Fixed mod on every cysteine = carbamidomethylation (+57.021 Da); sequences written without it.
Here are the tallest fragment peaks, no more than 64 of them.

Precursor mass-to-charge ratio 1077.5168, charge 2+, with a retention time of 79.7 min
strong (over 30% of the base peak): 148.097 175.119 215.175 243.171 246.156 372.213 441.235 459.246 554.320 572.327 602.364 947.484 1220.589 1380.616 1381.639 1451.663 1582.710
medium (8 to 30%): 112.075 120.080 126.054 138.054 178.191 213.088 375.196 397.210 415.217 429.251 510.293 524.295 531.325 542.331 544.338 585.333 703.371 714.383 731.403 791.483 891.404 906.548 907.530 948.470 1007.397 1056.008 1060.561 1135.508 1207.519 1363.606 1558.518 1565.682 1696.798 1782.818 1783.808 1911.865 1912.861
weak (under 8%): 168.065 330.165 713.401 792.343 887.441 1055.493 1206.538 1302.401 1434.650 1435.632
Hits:
1. (me2)-TLESIMACCLSEEAK(me2)EAR, probable
Mods: dimethylation on the N-terminus and dimethylation on K15; Calculated monoisotopic mass: 2153.0167 Da; Share of listed intensity explained: 73%; Bonds covered: 15 of 17; Protein: Guanine nucleotide-binding protein G(q) subunit alpha (Gnaq, P21279); Position in protein: 2-19; Precursor neutral mass: 2153.019 Da; Residues whose order the peaks leave open: T1-L2, S11-E12
Ion assignments: y1 (175.12), a2 (215.18), b2 (243.17), y2 (246.16), int. LES (330.17), b3 (372.21), y3 (375.20), b4-H2O (441.24), b4 (459.25), y4 (531.33), a5 (544.34), b5-H2O (554.32), b5 (572.33), y5-NH3 (585.33), y5 (602.36), b6 (703.37), y6-H2O (713.40), y6-NH3 (714.38), y6 (731.40), y8 (947.48), y9 (1060.56), y10 (1220.59), y11-NH3 (1363.61), y11 (1380.62), y12-NH3 (1434.65), y12 (1451.66), y13-NH3 (1565.68), y13 (1582.71), y15 (1782.82), y15 isotope (1783.81), y16 (1911.87), y16 isotope (1912.86)

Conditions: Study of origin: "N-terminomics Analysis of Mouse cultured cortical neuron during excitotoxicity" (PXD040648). Taxonomy: Mus musculus. Sample conditions: strain: C57BL/6; material: primary cortical neurons (embryonic, 7 days in vitro); medium: neurobasal medium with B27; extract: N-terminal peptide enrichment (TAILS); fraction: fraction 2. Digestion: trypsin. Mass spectrometer LTQ Orbitrap, fragmentation HCD.